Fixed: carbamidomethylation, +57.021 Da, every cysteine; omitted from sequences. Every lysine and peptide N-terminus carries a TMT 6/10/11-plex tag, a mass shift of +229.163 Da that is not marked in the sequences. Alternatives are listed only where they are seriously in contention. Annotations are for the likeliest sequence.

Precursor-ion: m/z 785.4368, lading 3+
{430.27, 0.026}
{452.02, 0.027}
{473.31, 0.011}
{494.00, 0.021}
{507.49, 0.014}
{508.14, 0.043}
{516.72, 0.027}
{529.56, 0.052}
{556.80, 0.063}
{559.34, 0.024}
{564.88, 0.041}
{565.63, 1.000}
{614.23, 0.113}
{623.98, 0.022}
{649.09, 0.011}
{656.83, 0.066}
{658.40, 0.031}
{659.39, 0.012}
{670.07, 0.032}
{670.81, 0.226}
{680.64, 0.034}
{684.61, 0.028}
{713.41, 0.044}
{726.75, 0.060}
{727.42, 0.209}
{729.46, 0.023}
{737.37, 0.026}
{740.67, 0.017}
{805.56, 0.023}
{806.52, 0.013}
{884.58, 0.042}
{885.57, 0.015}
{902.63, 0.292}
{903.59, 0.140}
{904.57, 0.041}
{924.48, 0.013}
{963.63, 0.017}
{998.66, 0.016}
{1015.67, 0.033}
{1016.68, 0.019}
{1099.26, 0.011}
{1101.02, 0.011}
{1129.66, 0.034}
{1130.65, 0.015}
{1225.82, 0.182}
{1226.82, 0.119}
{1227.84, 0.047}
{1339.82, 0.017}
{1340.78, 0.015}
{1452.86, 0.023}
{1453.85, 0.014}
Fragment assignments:
430.27 y4
559.34 y5 +E
658.40 y6 +V
805.56 y7 +F
902.63 y8 +P
452.02 y8^2+
1015.67 y9 +L
564.88 y10^2+ +L
1225.82 y11 +P
1129.66 b8
614.23 b9^2+ +P
1339.82 b10 +L
1452.86 b11 +L
884.58 y8-18
670.81 b10^2+ or y12^2+
659.39 y6 13C
806.52 y7 13C
903.59 y8 13C
1016.68 y9 13C
1130.65 b8 13C
1226.82 y11 13C
1453.85 b11 13C
Sequence: ERPSVSEDPLLPFVEALAR 0.99
Modifications: only the fixed ones
Precursor mass error: +1.7 ppm
Bonds covered: 8 of 18
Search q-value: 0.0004
Protein match: Ribosomal silencing factor RsfS (PECAL_3P20250, A0A8J2SJM5)
Neutral mass: 2353.289 Da
Order not fixed by the main ion series: E1-D8, A16-R19

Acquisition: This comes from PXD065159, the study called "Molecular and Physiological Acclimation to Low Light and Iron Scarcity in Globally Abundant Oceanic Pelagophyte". Source organism: Pelagomonas calceolata. Conditions of this sample: strain: CCMP1756; material: cells; medium: Aquil synthetic seawater; mixed conditions: iron replete, deplete and resupply at high and low light, day and night, plus pooled reference; fraction: 9. Enzymatic digestion was performed using trypsin. Which instrument and fragmentation? LTQ Orbitrap Velos and CID. Low-resolution MS/MS; allow 0.5 m/z on fragment masses.